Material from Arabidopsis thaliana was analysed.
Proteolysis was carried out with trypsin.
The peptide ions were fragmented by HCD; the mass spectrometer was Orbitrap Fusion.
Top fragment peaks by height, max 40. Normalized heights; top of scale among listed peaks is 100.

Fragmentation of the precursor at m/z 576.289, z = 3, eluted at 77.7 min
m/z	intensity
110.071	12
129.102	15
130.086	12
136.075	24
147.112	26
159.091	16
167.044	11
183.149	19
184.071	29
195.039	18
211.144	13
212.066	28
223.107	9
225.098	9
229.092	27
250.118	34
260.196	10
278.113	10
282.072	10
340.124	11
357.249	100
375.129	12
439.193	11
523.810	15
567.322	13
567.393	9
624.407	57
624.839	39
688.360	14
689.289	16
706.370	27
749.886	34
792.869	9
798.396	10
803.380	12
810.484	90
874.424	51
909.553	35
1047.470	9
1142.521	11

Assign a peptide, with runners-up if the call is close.
  NNSYDSHVWGPLPLK (99%)

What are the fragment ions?
147.11 -> y1, 260.20 -> y2, 357.25 -> y3, 624.41 -> y6, 810.48 -> y7, 909.55 -> y8, 523.81 -> y9^2+, 567.32 -> y10^2+, 624.84 -> y11^2+, 706.37 -> y12^2+, 749.89 -> y13^2+, 229.09 -> b2, 129.10 -> y1-H2O, 130.09 -> y1-NH3, 798.40 -> y14-NH3^2+, 212.07 -> b2-NH3, 183.15 -> int(PL-CO), 211.14 -> int(PL), 225.10 -> int(SH), 340.12 -> int(DSH), 439.19 -> int(DSHV), 110.07 -> Imm-H, 136.08 -> Imm-Y, 159.09 -> Imm-W

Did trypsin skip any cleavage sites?
The peptide contains none.

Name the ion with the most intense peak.
m/z 357.249 represents y3, namely the last 3 residues (PLK), charge 1+.